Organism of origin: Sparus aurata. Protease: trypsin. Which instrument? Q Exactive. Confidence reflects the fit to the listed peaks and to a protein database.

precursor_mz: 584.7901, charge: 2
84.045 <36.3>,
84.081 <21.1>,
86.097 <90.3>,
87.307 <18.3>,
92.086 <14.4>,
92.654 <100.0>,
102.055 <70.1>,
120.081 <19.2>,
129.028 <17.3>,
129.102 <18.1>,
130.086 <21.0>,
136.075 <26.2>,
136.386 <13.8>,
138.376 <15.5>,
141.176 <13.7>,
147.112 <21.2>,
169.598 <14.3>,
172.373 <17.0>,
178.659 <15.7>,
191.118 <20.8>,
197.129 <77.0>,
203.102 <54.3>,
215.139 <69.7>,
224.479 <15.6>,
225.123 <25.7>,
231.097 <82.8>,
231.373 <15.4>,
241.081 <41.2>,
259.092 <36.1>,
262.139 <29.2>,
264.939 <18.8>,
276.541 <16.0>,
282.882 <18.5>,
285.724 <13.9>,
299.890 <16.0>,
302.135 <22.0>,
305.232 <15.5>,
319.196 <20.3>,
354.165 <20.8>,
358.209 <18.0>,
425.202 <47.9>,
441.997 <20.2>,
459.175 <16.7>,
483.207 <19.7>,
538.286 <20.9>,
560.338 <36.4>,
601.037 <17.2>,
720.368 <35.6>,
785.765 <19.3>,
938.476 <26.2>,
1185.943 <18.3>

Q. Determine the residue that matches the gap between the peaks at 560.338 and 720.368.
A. Gap of 160.030 observed, consistent with residue mass 160.031 for cysteine (C) with carbamidomethylation.

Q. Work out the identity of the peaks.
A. imm E-H2O 84.045; imm K-NH3 84.081; imm L/I 86.097; imm E 102.055; imm F 120.081; y1-H2O 129.102; y1-NH3 130.086; y1 147.112; a2 203.102; b2 231.097; b3 302.135; y3 319.196; y6 560.338; y7 720.368; y9 938.476

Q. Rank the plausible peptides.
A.
#1 TEAFC(+57.02)GALTAK, 90%